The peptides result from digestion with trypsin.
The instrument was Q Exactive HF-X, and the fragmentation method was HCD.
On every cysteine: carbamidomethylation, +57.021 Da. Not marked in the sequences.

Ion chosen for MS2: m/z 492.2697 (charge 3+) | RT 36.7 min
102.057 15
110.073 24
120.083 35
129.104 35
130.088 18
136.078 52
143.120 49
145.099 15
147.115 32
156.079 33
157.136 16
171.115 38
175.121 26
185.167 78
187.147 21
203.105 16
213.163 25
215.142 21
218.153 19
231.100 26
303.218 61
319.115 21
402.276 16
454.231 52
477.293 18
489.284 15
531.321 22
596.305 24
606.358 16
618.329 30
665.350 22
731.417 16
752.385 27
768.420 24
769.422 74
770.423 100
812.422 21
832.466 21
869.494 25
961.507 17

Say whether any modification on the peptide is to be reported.
Yes, this peptide carries deamidation on N11.

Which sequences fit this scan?
1. VALTEETIEAN[Deamidated]KR, 99%

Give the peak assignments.
ion	m/z
E immonium	102.057
a2	143.120
b2	171.115
y1	175.121
y2	303.218
y4	489.284
y10^2	596.305
y5	618.329
y6	731.417
y7	832.466
y8	961.507